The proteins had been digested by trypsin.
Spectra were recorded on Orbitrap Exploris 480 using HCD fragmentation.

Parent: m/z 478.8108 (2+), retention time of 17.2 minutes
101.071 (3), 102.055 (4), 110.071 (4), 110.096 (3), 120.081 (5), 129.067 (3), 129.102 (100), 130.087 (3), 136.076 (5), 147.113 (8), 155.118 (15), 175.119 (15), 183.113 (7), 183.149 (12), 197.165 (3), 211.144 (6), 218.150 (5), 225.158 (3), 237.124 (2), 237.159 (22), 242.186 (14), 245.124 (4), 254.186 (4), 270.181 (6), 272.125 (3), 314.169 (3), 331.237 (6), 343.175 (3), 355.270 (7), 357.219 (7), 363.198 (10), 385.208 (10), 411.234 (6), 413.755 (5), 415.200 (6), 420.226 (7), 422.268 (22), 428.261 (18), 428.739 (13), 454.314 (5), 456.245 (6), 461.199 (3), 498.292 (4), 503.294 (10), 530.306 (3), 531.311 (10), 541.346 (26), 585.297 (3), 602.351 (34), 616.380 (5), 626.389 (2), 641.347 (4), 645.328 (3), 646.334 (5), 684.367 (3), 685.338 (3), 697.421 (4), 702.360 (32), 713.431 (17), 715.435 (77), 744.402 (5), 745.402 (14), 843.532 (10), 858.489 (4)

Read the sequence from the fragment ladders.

The neutral mass is 955.607 Da for the 2+ precursor at m/z 478.8108.

y ladder as read from the C-terminus, with water plus a proton (19.018) as the base:
y1 147.113: +128.095 = K
y2 218.150: +71.037 = A
y3 331.237: +113.087 = L/I
y5 531.311: +200.074 = a gap (could be A + E, or C + P, in either order)
y6 602.351: +71.040 = A
y7 715.435: +113.084 = L/I
y8 843.532: +128.097 = K
Taking the last y ion from MH+ leaves 113.08 = L/I

b-ion series, N-terminus onward, starting at 1.007 (a proton):
b2 242.186: +241.179 = a gap (could be K + L/I, in either order)
b3 355.270: +113.084 = L/I
b(n) 626.389: +271.119 = a gap (could be D + R, in either order)
Interval from the last b ion to the full peptide (MH+ less H2O): 312.21 = tentatively R + R

From these steps alone: LKLA[gap 200.074]LAK. Leu and Ile weigh the same, so both are written L.

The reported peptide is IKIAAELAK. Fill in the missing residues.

Gap 200.074 -> AE (200.080)
Peptide mass: 955.607 Da (calculated).

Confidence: 99%
Peaks accounted for: {"imm. E": 102.055, "y1-H2O": 129.102, "y1-NH3": 130.087, "y1": 147.113, "y2": 218.150, "b2-NH3": 225.158, "b2": 242.186, "AAE internal": 272.125, "AEL internal": 314.169, "y3": 331.237, "b3": 355.270, "IAAE internal": 385.208, "y8-NH3^2": 413.755, "y8^2": 422.268, "y5": 531.311, "y6": 602.351, "b6": 626.389, "y7-H2O": 697.421, "y7": 715.435, "y8": 843.532}